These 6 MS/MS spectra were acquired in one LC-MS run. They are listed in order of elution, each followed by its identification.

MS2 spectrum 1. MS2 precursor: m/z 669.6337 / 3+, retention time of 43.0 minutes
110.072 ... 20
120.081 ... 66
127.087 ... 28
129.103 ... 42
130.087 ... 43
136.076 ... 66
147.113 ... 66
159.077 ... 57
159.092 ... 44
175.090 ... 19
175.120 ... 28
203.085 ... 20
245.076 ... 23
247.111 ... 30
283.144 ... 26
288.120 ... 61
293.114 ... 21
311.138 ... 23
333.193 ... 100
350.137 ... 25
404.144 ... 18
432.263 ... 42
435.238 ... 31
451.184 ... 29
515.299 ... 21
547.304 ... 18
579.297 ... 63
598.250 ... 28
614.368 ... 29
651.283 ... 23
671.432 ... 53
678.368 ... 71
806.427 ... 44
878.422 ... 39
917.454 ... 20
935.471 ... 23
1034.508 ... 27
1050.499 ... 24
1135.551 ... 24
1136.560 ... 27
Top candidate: TGEYFASGGSDEQVM[+15.9949]VWK
Certainty: very high, 99%
Other contenders: nothing close
Identified fragments: 120.08 [immonium F], 129.10 [y1-18], 130.09 [y1-17], 136.08 [immonium Y], 147.11 [y1], 159.08 [b2], 159.09 [immonium W], 245.08 [int(DE)], 247.11 [int(VM[+15.9949])], 283.14 [int(YF-28)], 288.12 [b3], 293.11 [int(EY)], 311.14 [int(YF)], 333.19 [y2], 350.14 [int(GEY)], 432.26 [y3], 451.18 [b4], 515.30 [y4-64], 579.30 [y4], 598.25 [b5], 614.37 [y5-64], 651.28 [b6-18], 678.37 [y5], 806.43 [y6], 917.45 [y7-18], 935.47 [y7], 1050.50 [y8]

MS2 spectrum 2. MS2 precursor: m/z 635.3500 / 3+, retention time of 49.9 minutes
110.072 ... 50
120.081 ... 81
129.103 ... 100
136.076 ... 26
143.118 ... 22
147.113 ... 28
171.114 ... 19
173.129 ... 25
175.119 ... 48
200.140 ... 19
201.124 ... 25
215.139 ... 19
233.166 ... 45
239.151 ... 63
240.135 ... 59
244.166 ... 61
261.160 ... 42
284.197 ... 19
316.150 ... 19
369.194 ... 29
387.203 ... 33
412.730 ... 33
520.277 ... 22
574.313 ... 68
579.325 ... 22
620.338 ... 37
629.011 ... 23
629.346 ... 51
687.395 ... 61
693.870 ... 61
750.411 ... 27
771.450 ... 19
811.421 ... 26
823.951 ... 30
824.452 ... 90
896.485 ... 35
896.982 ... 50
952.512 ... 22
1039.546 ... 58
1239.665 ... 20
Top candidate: QKFLFSLSQHINWVR at M+1
Certainty: high, 85%
Other contenders: nothing close
Identified fragments: 110.07 [immonium H], 120.08 [immonium F], 173.13 [int(SL-28)], 175.12 [y1], 201.12 [int(SL)], 233.17 [int(FL-28)], 239.15 [b2-18], 240.14 [b2-17], 261.16 [int(FL)], 387.20 [b3-17], 412.73 [y6^2+], 520.28 [y8^2+], 574.31 [y4], 620.34 [y10^2+], 629.01 [precursor-18^3+], 629.35 [precursor-17^3+], 687.40 [y5], 693.87 [y11^2+], 750.41 [y12^2+], 823.95 [y13^2+], 824.45 [y6], 952.51 [y7], 1039.55 [y8], 1239.67 [y10]

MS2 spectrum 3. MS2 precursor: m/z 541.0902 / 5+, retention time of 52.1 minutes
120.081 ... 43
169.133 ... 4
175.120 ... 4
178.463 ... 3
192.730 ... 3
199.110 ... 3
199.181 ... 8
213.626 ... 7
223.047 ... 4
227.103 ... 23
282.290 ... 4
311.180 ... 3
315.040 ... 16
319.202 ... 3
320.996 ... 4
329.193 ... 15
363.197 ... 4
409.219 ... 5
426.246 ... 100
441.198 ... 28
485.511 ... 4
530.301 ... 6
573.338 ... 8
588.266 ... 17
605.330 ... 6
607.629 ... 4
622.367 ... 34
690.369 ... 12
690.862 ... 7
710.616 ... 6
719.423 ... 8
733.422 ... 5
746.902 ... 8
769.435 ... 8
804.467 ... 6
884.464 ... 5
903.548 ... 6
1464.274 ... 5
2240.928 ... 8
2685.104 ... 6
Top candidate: VPRPPATLASSMGNLPEVDFPVPPGR
Certainty: high, 90%
Other contenders: nothing close
Identified fragments: 120.08 [immonium F], 169.13 [a2], 175.12 [y1], 199.11 [int(PE-28)], 213.63 [y4^2+], 227.10 [int(PE)], 311.18 [y3-18], 329.19 [y3], 409.22 [y4-17], 426.25 [y4], 441.20 [int(PEVD)], 530.30 [b5-17], 588.27 [int(PEVDF)], 622.37 [y6], 690.37 [b14^2+], 719.42 [b7], 746.90 [b15^2+], 769.44 [y7], 884.46 [y8], 903.55 [b9]

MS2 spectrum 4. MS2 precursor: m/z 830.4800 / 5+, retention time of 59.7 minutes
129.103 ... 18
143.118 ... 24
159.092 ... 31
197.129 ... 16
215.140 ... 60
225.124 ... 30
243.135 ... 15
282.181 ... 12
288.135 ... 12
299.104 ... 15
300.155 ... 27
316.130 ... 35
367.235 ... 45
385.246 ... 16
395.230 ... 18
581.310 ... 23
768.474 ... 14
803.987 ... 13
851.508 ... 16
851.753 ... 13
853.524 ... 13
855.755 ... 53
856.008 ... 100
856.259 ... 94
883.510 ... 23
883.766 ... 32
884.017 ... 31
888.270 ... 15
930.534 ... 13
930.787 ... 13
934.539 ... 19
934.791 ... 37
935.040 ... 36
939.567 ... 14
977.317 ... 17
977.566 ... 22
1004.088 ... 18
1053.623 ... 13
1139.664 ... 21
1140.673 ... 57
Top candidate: ELGIWEPLAVKLQTYKTAVETAVLLLRIDDIVSGHKK at M+1
Certainty: high, 90%
Other contenders: nothing close
Identified fragments: 129.10 [y1-18], 159.09 [immonium W], 215.14 [a2], 225.12 [b2-18], 243.14 [b2], 282.18 [int(PLA)], 300.16 [b3], 385.25 [int(TAVL)], 395.23 [b4-18], 581.31 [b5-18], 768.47 [y7], 803.99 [y14^2+], 853.52 [y15^2+], 883.51 [y8], 939.57 [y17^2+], 1004.09 [y18^2+], 1053.62 [y19^2+], 1139.66 [y21^2+], 1140.67 [y31^3+]

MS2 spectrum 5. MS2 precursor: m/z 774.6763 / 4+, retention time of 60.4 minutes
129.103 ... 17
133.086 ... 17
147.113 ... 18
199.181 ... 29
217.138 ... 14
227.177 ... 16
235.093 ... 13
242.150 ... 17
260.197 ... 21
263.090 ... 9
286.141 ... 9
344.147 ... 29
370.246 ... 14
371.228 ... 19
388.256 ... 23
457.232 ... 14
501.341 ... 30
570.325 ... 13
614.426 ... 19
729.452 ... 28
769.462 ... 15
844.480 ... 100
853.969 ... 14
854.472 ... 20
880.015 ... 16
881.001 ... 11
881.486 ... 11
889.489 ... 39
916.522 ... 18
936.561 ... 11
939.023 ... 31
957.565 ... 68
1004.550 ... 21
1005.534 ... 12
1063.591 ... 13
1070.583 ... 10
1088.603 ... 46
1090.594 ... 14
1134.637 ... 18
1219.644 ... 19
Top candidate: LISQQKAFFAKMVVDAVMMLDDLLQLK
Certainty: very high, 99%
Other contenders: nothing close
Identified fragments: 129.10 [y1-18], 147.11 [y1], 199.18 [a2], 227.18 [b2], 235.09 [int(MM-28)], 242.15 [int(LQ)], 260.20 [y2], 263.09 [int(MM)], 286.14 [int(VDA)], 344.15 [int(LDD)], 370.25 [y3-18], 371.23 [y3-17], 388.26 [y3], 457.23 [int(LDDL)], 501.34 [y4], 570.33 [b5], 614.43 [y5], 729.45 [y6], 769.46 [b7], 844.48 [y7], 853.97 [b15^2+], 854.47 [b15^2+ M+1], 889.49 [b16^2+], 916.52 [b8], 939.02 [b17^2+], 957.57 [y8], 1004.55 [b18^2+], 1063.59 [b9], 1088.60 [y9], 1090.59 [y19^2+], 1134.64 [b10], 1219.64 [y10]

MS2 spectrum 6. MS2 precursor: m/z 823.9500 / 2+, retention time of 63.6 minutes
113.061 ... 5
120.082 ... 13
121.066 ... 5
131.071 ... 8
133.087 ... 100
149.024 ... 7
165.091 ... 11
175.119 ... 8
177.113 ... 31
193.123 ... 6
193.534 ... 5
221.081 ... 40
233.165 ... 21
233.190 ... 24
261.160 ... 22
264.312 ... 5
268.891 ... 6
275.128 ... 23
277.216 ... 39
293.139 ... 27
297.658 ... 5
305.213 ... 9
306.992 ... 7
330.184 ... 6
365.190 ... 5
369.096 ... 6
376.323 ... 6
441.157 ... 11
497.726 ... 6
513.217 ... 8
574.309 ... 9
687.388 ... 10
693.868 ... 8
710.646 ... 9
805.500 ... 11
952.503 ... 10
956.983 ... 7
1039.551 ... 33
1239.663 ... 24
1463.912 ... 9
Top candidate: FLFSLSQHINWVR
Certainty: very high, 99%
Other contenders: nothing close
Identified fragments: 120.08 [immonium F], 175.12 [y1], 233.17 [a2], 261.16 [b2], 574.31 [y4], 687.39 [y5], 693.87 [y11^2+], 952.50 [y7], 1039.55 [y8], 1239.66 [y10]

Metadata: The sample is from Homo sapiens. The enzyme used for digestion was trypsin. Fragmentation type: HCD.